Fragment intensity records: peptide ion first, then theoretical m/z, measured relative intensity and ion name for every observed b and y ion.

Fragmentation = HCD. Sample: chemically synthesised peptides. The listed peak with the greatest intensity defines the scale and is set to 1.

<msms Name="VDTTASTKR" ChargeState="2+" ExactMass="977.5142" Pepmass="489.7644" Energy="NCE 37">
<MZ>562.331 764.426 879.453 663.378 491.294 175.119 215.103 440.230 332.193 404.262 281.669 382.717</MZ>
<I>1.00 0.85 0.80 0.70 0.58 0.50 0.48 0.14 0.11 0.11 0.09 0.06</I>
<assignment>"y5+" "y7+" "y8+" "y6+" "y4+" "y1+" "b2+" "y8++" "y6++" "y3+" "y5++" "y7++"</assignment>
</msms>

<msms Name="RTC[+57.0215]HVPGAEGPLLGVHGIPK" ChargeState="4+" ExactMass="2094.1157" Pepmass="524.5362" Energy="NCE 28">
<MZ>481.277 654.314 555.246 721.412 278.126 327.661 244.166 707.420 533.248 638.317 672.885 551.330 820.504 414.271 580.298 276.169 354.214 544.335 581.775 617.993 723.370 147.113 410.756 1087.662 440.216 504.738 515.824 644.375 1030.641 404.698 514.300 650.398 418.187 561.291 694.859 772.904 1065.489</MZ>
<I>1.00 0.85 0.83 0.81 0.40 0.39 0.35 0.32 0.27 0.15 0.14 0.12 0.11 0.08 0.08 0.07 0.07 0.07 0.07 0.06 0.06 0.05 0.05 0.05 0.04 0.04 0.04 0.04 0.04 0.03 0.03 0.03 0.02 0.01 0.01 0.01 0.01</I>
<assignment>"y15+++" "b5+" "b4+" "y15++" "b4++" "b5++" "y2+" "y7+" "b10++" "b12++" "y14++" "y5+" "y8+" "y4+" "b17+++" "y5++" "y7++" "y11++" "b11++" "b18+++" "b14++" "y1+" "y8++" "y11+" "b8++" "b9++" "y10++" "y13++" "y10+" "b7++" "y16+++" "y6+" "b3+" "b16+++" "b13++" "b15++" "b10+"</assignment>
</msms>

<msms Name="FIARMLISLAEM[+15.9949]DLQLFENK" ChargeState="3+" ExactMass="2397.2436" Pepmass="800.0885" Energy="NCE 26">
<MZ>537.267 845.507 650.351 390.198 261.160 932.539 778.409 1116.660 1006.520 1153.556 147.113 732.423 754.386 874.957 891.493 931.499 1282.598 577.282 623.355 1245.702 1353.635 466.773 523.315 558.834 641.803 777.379 677.321 810.928 1069.555</MZ>
<I>1.00 0.86 0.79 0.71 0.64 0.64 0.57 0.50 0.43 0.36 0.29 0.29 0.29 0.29 0.29 0.29 0.29 0.21 0.21 0.21 0.21 0.14 0.14 0.14 0.14 0.14 0.07 0.07 0.07</I>
<assignment>"y4+" "b7+" "y5+" "y3+" "b2+" "b8+" "y6+" "b10+" "y8+" "y9+" "y1+" "b6+" "b13++" "b15++" "y7+" "b16++" "y10+" "y9++" "b11++" "b11+" "y11+" "b8++" "b9++" "b10++" "y10++" "y13++" "y11++" "b14++" "y18++"</assignment>
</msms>

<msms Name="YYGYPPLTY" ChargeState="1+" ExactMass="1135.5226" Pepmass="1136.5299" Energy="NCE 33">
<MZ>590.318 493.266 384.155 283.129 327.134</MZ>
<I>1.00 0.11 0.08 0.04 0.04</I>
<assignment>"y5+" "y4+" "b3+" "y2+" "b2+"</assignment>
</msms>

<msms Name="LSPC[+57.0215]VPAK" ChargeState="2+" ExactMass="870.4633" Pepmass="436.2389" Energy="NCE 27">
<MZ>336.181 671.354 201.123 315.203 574.302 758.387 379.697 414.271 147.113</MZ>
<I>1.00 0.54 0.18 0.17 0.07 0.07 0.06 0.05 0.03</I>
<assignment>"y6++" "y6+" "b2+" "y3+" "y5+" "y7+" "y7++" "y4+" "y1+"</assignment>
</msms>